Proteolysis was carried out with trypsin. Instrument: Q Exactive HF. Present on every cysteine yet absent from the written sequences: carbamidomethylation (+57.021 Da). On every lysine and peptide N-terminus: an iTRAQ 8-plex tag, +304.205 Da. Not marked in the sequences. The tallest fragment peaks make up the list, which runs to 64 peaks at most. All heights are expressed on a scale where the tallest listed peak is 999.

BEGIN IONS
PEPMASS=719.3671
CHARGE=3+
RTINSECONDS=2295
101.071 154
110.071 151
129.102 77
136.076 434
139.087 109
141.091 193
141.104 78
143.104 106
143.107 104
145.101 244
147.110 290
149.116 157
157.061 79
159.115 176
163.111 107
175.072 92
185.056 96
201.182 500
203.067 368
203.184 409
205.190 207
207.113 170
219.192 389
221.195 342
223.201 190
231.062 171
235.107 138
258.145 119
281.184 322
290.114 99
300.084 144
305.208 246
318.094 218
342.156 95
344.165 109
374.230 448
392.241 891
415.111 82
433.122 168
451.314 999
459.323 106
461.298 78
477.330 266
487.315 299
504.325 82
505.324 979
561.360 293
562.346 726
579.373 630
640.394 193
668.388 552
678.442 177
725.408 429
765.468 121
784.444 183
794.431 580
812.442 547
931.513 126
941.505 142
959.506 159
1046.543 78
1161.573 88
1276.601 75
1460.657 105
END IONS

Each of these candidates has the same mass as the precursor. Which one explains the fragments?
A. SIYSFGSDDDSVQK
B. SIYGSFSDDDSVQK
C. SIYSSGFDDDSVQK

B = SIYGSFSDDDSVQK.

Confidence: confident
Marked peaks:
101.071,immonium Q
136.076,immonium Y
175.072,SD-CO internal
185.056,SD-H2O internal
203.067,SD internal
207.113,SF-CO internal
231.062,DD internal
235.107,SF internal
305.208,whole tag
318.094,SDD internal
374.230,y4-H2O++
392.241,b1
451.314,y1
477.330,a2
487.315,b2-H2O
505.324,b2
561.360,y2-H2O
562.346,y2-NH3
579.373,y2
640.394,a3
668.388,b3
678.442,y3
725.408,b4
765.468,y4
784.444,a5
794.431,b5-H2O
812.442,b5
931.513,a6
941.505,b6-H2O
959.506,b6
1046.543,b7
1161.573,b8
1276.601,b9
1460.657,b11-H2O